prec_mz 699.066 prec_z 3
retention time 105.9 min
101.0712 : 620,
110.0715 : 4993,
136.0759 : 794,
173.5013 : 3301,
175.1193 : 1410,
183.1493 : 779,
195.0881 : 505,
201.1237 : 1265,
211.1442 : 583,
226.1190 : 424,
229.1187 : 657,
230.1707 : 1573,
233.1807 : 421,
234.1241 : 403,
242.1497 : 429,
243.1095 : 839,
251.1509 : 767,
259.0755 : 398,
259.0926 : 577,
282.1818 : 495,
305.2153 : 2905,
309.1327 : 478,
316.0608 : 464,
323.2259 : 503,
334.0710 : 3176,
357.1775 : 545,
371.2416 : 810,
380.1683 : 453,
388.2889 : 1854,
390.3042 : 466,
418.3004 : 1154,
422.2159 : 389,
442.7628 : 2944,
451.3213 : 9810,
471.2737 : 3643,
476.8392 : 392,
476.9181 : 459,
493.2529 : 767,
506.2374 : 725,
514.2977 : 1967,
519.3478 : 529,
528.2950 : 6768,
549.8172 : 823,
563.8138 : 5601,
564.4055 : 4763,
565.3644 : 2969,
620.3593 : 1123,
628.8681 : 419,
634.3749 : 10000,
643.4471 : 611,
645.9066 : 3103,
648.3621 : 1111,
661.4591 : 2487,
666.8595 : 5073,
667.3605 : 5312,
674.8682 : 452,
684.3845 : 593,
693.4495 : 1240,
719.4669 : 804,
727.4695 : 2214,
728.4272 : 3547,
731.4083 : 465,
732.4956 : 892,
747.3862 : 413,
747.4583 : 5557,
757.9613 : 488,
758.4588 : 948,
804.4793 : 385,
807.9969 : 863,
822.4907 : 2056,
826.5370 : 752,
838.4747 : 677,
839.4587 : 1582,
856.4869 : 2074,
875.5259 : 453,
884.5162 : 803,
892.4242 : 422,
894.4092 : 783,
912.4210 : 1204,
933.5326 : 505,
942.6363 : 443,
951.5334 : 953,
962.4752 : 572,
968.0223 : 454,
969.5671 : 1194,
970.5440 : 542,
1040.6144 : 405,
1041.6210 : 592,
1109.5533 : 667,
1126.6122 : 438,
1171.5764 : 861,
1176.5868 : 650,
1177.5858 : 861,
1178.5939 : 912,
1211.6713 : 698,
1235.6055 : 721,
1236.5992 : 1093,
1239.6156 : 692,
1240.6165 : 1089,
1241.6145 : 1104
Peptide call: [+304.2071]-LTDIHGNALQYNK[+304.2071], very high, 99%
Molecular formula: C81[13C]14H153N21[15N]4O27 | Explained intensity: 52% | Backbone bonds with an ion: 12 of 12 | Species: Mus musculus | Order taken from the database: none
Marked peaks:
* 101.0712 = immonium Q
* 110.0715 = immonium H
* 136.0759 = immonium Y
* 195.0881 = HG internal
* 201.1237 = DI-28 internal
* 229.1187 = DI internal
* 242.1497 = LQ internal
* 243.1095 = GNA internal
* 251.1509 = IH internal
* 305.2153 = tag ion
* 309.1327 = HGN internal
* 380.1683 = HGNA internal
* 390.3042 = a1
* 418.3004 = b1
* 422.2159 = IHGN internal
* 442.7628 = b5(2+)
* 451.3213 = y1
* 471.2737 = b6(2+)
* 519.3478 = b2
* 528.2950 = b7(2+)
* 563.8138 = b8(2+)
* 565.3644 = y2
* 620.3593 = b9(2+)
* 634.3749 = b3
* 674.8682 = y9(2+)
* 684.3845 = b10(2+)
* 719.4669 = a4
* 728.4272 = y3
* 731.4083 = y10(2+)
* 747.4583 = b4
* 838.4747 = y4-18
* 856.4869 = y4
* 884.5162 = b5
* 969.5671 = y5
* 1040.6144 = y6
* 1126.6122 = b8
* 1211.6713 = y8
Likely interfering peptide: [+304.2071]-SQQPLK[+304.2071]PQVHTPIAPIK[+304.2071] (4+), giving y2 564.4055, b3 648.3621, y3 661.4591, y4 732.4956, y6 942.6363

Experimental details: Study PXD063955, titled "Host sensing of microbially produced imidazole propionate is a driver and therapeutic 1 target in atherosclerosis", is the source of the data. Taxonomy: Mus musculus. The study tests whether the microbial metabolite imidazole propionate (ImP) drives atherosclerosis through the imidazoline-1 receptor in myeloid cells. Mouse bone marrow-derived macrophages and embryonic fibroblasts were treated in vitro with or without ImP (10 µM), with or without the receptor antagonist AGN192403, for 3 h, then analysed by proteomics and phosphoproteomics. Protease for the digest: trypsin. The spectra come from Orbitrap Fusion, and fragmentation was by HCD.